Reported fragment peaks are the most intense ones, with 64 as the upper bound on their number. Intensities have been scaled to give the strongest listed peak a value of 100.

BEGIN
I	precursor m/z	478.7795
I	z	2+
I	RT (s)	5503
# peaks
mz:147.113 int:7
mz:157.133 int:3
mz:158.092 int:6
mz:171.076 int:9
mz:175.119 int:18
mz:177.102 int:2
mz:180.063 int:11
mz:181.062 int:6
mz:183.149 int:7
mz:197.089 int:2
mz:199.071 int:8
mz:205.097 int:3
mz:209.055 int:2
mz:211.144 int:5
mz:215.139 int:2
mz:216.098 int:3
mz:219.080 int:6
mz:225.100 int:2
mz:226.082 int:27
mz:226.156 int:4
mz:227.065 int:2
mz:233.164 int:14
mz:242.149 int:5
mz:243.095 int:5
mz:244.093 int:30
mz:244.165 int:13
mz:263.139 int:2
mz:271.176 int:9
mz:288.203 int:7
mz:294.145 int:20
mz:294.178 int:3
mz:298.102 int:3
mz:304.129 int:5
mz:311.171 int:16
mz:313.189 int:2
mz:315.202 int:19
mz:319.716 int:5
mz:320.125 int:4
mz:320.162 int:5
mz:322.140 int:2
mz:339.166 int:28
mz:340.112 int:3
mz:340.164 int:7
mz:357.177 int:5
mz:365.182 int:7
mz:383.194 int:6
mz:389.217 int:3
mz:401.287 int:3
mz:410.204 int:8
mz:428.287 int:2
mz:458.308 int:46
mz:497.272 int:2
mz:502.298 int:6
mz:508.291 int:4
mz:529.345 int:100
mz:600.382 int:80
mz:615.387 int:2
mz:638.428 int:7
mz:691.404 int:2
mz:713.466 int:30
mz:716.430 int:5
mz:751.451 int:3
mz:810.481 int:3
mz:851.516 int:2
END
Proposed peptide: ENLAAGLLR (prob. 0.99)
Monoisotopic mass: 955.5451 Da
Precursor mass error: -0.7 ppm
Backbone bonds with an ion: 7 of 8
Protein: RNA methyltransferase (B9G79_13820, A0A1Z3NAX0)
Location: 175-183
Species: Bdellovibrio bacteriovorus
Neutral mass: 955.544 Da
Residues the ladder does not order: E1-N2
Explained peaks: 158.092 [y1-NH3], 175.119 [y1], 216.098 [a2], 226.082 [b2-H2O], 227.065 [b2-NH3], 242.149 [AGL internal], 244.093 [b2], 271.176 [y2-NH3], 288.203 [y2], 313.189 [LAAG internal], 339.166 [b3-H2O], 357.177 [b3], 401.287 [y3], 410.204 [b4-H2O], 458.308 [y4], 529.345 [y5], 600.382 [y6], 713.466 [y7], 810.481 [y8-NH3]

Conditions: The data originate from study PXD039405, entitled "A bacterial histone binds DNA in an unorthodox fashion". Conditions of this sample: organism: Bdellovibrio bacteriovorus; material: cells; extract: whole cell extract; method: Q Exactive, HCD, 120 min gradient. The digest was prepared with trypsin. Dissociation method: HCD.